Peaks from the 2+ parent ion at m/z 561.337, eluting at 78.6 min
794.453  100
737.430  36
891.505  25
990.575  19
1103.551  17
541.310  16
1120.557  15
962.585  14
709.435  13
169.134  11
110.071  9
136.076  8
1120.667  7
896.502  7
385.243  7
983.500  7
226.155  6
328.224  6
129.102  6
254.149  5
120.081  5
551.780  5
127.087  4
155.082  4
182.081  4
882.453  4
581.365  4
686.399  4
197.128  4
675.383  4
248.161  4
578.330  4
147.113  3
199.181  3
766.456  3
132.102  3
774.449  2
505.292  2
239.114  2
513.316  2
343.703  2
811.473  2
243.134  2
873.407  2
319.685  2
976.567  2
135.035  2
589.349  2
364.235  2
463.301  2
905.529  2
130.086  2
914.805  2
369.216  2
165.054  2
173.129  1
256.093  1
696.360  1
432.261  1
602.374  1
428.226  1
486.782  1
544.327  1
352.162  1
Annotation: 132.102 [y1 +L] | 328.224 [y3 +PV] | 385.243 [y4 +G] | 581.365 [y6 +PV] | 428.226 [b4] | 541.310 [b5 +L] | 319.685 [b6 2+ +P] | 737.430 [b7 +V] | 369.216 [b7 2+] | 794.453 [b8 +G] | 891.505 [b9 +P] | 990.575 [b10 +V] | 486.782 [b10-H2O 2+] | 513.316 [a5] | 709.435 [a7] | 766.456 [a8] | 962.585 [a10] | 127.087 [int. GP-CO] | 155.082 [int. GP] | 169.134 [int. PV-CO] | 197.128 [int. PV] | 254.149 [int. PVG]
Best candidate: RPSSLPVGPVL 99%
PTMs: none
Chemical formula: C51H88N14O14
Calculated monoisotopic mass: 1120.6604 Da
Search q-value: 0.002
Protein match: Oxysterol-binding protein-related protein 9 (OSBPL9, Q96SU4)
Taxon: Homo sapiens

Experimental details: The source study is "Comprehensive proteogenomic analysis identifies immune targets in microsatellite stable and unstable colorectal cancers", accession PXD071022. Sample source (organism): Homo sapiens. Conditions of this sample: material: primary tumor tissue (colon); clinical group: colorectal adenocarcinoma; extract: HLA class I peptides (W6/32 immunoprecipitation). Take into account that no protease digestion was applied to these peptides. The instrument in this experiment was Orbitrap Ascend.